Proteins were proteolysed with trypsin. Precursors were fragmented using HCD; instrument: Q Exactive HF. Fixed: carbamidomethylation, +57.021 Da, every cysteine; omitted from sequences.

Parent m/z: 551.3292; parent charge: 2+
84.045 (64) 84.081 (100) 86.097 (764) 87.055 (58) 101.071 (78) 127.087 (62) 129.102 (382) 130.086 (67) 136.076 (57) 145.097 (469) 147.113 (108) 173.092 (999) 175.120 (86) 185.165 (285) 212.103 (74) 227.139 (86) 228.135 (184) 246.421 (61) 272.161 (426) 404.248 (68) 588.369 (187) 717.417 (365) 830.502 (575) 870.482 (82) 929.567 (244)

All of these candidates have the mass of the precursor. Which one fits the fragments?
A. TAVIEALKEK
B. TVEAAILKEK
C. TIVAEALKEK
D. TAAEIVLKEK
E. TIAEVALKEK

(A)

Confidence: 0.99
Identified fragments: imm(E-H2O) = 84.045 | imm(K-NH3) = 84.081 | imm(L/I) = 86.097 | y1-H2O+ = 129.102 | y1-NH3+ = 130.086 | a2+ = 145.097 | y1+ = 147.113 | b2+ = 173.092 | b3+ = 272.161 | y3+ = 404.248 | y5+ = 588.369 | y6+ = 717.417 | y7+ = 830.502 | y8+ = 929.567